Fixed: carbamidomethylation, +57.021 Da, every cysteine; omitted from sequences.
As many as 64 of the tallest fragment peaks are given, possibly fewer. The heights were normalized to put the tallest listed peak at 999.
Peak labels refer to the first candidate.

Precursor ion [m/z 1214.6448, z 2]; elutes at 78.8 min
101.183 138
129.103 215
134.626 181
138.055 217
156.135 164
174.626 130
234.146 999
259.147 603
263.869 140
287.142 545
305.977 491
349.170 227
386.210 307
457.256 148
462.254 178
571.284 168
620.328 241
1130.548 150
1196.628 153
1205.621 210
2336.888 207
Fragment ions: 234.146 y2; 349.170 y3; 462.254 y4; 620.328 y6; 287.142 b2; 386.210 b3; 457.256 b4; 571.284 b5; 129.103 y1-18; 259.147 a2; 1205.621 precursor-18^2+
Top candidate: [Delta:H(2)C(2)]-IM[Oxidation]VANIEEVLQRGEALSALDSK
Match probability: 40%
Close rivals: something else 60%

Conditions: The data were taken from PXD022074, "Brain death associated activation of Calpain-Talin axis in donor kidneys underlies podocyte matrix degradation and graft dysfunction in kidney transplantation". Taxon: Homo sapiens. Sample details: run type: fraction series; material: kidney cortex biopsy, pooled; fraction: gel slice 19. Cleaved with trypsin. Source instrument: Q Exactive HF.